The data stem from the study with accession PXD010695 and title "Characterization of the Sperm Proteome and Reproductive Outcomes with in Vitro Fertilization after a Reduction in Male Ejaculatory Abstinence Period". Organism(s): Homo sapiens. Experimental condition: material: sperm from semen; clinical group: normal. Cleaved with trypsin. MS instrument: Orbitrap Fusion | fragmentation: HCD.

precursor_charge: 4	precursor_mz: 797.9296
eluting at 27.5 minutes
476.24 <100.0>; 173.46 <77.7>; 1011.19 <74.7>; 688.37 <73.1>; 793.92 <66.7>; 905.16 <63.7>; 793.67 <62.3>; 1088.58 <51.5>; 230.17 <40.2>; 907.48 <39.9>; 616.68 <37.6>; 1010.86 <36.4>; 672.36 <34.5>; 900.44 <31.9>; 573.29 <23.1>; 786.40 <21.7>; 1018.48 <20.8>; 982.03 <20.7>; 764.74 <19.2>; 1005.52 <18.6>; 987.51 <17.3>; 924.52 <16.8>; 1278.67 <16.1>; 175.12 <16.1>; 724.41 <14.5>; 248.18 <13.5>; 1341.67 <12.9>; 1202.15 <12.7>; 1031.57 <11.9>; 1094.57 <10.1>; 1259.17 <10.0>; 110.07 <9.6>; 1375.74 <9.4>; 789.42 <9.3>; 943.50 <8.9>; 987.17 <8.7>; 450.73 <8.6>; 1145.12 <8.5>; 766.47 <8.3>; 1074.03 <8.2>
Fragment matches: y1 (175.12), y7 (1018.48), y8 (1375.74), y8^2 (688.37), y10^2 (924.52), y10^3 (616.68), y11^2 (982.03), y12^2 (1031.57), y13^2 (1088.58), y14^2 (1145.12), y15^2 (1202.15), y16^2 (1259.17), y18^3 (905.16), y19^3 (943.50), b2 (476.24), b3 (573.29), b4 (672.36), b5 (786.40), b6 (900.44), b10 (1341.67), b12^2 (907.48), b13^3 (724.41), b19^3 (1005.52), precursor-NH3^4 (793.67), cleaved tag (230.17), precursor-NH3^4+i (793.92)
Rank 1: [TMT6plex]-MDPVNNINVDK[TMT6plex]DK[TMT6plex]PYLYC[Carbamidomethyl]FR
How sure: 99%
Modified residues: a TMT 6/10/11-plex tag on the N-terminus, a TMT 6/10/11-plex tag on K11, a TMT 6/10/11-plex tag on K13 and carbamidomethylation on C18
Molecular formula: C135[13C]12H229N32[15N]3O39S2
Calculated monoisotopic mass: 3187.6767 Da
Bonds covered: 13 of 19
Taxon: Homo sapiens